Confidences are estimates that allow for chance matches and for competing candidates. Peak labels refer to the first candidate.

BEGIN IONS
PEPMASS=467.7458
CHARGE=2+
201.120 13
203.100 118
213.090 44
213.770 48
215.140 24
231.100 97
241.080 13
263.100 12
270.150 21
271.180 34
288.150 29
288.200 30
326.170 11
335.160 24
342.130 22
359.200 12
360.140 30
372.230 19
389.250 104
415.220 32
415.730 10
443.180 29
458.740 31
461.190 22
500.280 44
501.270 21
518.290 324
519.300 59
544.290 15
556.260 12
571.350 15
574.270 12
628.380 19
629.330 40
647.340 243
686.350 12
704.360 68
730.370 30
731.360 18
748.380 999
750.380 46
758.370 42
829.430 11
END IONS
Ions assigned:
288.200	y2
389.250	y3
518.290	y4
647.340	y5
748.380	y6
288.150	b3
271.180	y2-17
372.230	y3-17
500.280	y4-18
501.270	y4-17
629.330	y5-18
730.370	y6-18
731.360	y6-17
829.430	y7-18
415.220	y7-18(2+)
270.150	b3-18
458.740	p-18(2+)
215.140	internal TL
342.130	internal TEE-18
360.140	internal TEE
Proposed sequence: SVTEETLR (99%)
Mods: none
Elemental formula: C38H67N11O16
Precursor error: +0.3 ppm
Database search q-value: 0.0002
Protein: Carbamoyl-phosphate synthase [ammonia], mitochondrial (Cps1, P07756)
Position in protein: 898-905
Organism: Rattus norvegicus
Specificity: one end was not made by the enzyme
Order not shown by the fragments: S1-V2, L7-R8

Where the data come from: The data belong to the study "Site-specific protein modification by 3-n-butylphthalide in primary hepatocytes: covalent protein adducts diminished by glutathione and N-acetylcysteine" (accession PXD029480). Sample from Rattus norvegicus. Digestion of the proteins employed trypsin. Instrument | Q Exactive HF-X.